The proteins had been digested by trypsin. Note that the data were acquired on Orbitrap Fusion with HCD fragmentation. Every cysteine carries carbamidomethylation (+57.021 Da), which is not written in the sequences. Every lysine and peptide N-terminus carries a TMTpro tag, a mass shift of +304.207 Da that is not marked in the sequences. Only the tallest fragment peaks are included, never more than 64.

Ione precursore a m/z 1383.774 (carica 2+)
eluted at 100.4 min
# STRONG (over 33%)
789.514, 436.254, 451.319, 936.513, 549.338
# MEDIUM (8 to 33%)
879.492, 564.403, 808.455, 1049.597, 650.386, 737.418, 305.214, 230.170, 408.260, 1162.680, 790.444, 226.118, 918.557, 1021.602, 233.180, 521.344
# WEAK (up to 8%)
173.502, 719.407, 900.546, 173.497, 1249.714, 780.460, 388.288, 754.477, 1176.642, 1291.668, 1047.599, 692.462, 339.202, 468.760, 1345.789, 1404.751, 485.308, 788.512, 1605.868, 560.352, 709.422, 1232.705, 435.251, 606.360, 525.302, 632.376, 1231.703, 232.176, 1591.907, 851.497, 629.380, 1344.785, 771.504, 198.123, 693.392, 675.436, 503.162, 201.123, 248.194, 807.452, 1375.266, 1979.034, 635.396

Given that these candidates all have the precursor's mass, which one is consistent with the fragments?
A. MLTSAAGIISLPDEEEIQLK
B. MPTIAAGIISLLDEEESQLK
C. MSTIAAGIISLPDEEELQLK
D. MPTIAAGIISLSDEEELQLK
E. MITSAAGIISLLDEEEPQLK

Final answer: E, MITSAAGIISLLDEEEPQLK. Matches (b and y ions) = 14 for A, 4 for B, 12 for C, 4 for D and 19 for E.

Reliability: firm, 99%
Assignments: 198.123 [int PQ-CO] | 201.123 [int IS] | 226.118 [int PQ] | 305.214 [tag ion] | 339.202 [int PQL] | 408.260 [a(1)] | 436.254 [b(1)] | 451.319 [y(1)] | 503.162 [int DEEE] | 521.344 [a(2)] | 549.338 [b(2)] | 564.403 [y(2)] | 632.376 [b(3)-H2O] | 650.386 [b(3)] | 675.436 [y(3)-NH3] | 692.462 [y(3)] | 709.422 [a(4)] | 719.407 [b(4)-H2O] | 737.418 [b(4)] | 771.504 [y(4)-H2O] | 780.460 [a(5)] | 789.514 [y(4)] | 790.444 [b(5)-H2O] | 808.455 [b(5)] | 851.497 [a(6)] | 879.492 [b(6)] | 900.546 [y(5)-H2O] | 918.557 [y(5)] | 936.513 [b(7)] | 1021.602 [a(8)] | 1047.599 [y(6)] | 1049.597 [b(8)] | 1162.680 [b(9)] | 1176.642 [y(7)] | 1231.703 [b(10)-H2O] | 1232.705 [b(10)-H2O+i] | 1249.714 [b(10)] | 1291.668 [y(8)] | 1344.785 [b(11)-H2O] | 1345.789 [b(11)-H2O+i] | 1375.266 [prec-NH3²⁺] | 1404.751 [y(9)]